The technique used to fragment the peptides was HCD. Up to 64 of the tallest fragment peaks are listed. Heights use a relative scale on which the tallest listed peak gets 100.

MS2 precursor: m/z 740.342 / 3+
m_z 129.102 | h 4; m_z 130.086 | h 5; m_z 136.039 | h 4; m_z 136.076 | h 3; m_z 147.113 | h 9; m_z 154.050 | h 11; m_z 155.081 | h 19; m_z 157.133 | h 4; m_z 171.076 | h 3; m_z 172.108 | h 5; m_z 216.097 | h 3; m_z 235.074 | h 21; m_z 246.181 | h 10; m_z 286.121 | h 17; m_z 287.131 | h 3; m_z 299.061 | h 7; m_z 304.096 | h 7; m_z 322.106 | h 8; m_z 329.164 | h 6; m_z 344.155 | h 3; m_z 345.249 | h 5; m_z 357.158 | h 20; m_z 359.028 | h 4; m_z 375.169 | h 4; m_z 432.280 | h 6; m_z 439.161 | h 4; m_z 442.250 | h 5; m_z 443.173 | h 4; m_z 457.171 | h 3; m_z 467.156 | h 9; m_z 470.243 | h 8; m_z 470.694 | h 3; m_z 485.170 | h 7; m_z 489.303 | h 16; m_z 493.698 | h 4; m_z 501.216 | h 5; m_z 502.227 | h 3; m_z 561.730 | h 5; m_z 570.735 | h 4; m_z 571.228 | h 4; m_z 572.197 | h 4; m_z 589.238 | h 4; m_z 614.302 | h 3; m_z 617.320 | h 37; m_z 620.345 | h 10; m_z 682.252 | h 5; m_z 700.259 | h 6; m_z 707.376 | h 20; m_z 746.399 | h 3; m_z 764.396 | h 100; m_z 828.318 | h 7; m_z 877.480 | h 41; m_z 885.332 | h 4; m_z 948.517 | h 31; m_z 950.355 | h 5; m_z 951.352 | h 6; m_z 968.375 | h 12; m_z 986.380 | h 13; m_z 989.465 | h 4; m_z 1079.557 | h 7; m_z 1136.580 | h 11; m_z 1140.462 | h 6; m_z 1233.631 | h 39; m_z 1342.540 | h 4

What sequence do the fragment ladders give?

The neutral mass is 2218.004 Da for the 3+ precursor at m/z 740.342.

y series from the C-terminal end, starting value H2O + H+ (19.018):
y1 147.113: +128.095 = K
y2 246.181: +99.068 = V
y3 345.249: +99.068 = V
y4 432.280: +87.031 = S
y5 489.303: +57.023 = G
y6 620.345: +131.042 = M
y7 707.376: +87.031 = S
y8 764.396: +57.020 = G
y9 877.480: +113.084 = L/I
y10 948.517: +71.037 = A
y11 1079.557: +131.040 = M
y12 1136.580: +57.023 = G
y13 1233.631: +97.051 = P
MH+ - last y ion: 985.38 = a stretch of undetermined residues

b fragments, read from the N-terminus, starting with one proton (1.007):
b2 235.074: +234.067 = tentatively M(+15.99) + S, order unknown
b3 322.106: +87.032 = S
b4 485.170: +163.064 = Y
b5 572.197: +87.027 = S
b6 700.259: +128.062 = Q
b7 828.318: +128.059 = Q
b8 885.332: +57.014 = G
b9 986.380: +101.048 = T
b11 1140.462: +154.082 = tentatively G + P, order unknown
b13 1342.540: +202.078 = tentatively A + M, or D + S, or T + T, order unknown

These steps get as far as [234.067]SYSQQGTPGMALGSMGSVVK, leaving the gaps open. L stands for leucine or isoleucine, which have the same mass.

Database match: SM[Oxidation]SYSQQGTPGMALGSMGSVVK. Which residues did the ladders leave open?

The gap of 234.067 is SM[Oxidation], calculated 234.067.
Peptide mass: 2218.007 Da (calculated).

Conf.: 99%
Interpreted peaks: y1-H2O (129.10); y1-NH3 (130.09); immonium Y (136.08); y1 (147.11); internal PG (155.08); b2-CH4SO (171.08); internal SQ (216.10); b2 (235.07); y2 (246.18); internal PGM (286.12); b3-H2O (304.10); b3 (322.11); internal SQQ (344.16); y3 (345.25); internal PGMA (357.16); internal MGSV (375.17); y4 (432.28); a4 (457.17); b4-H2O (467.16); internal PGMAL (470.24); b4 (485.17); y5 (489.30); b5 (572.20); y13²⁺ (617.32); y6 (620.35); b6-H2O (682.25); b6 (700.26); y7 (707.38); y8 (764.40); b7 (828.32); y9 (877.48); b8 (885.33); y10 (948.52); b9-H2O (968.38); b9 (986.38); y11 (1079.56); y12 (1136.58); b11 (1140.46); y13 (1233.63); b13 (1342.54)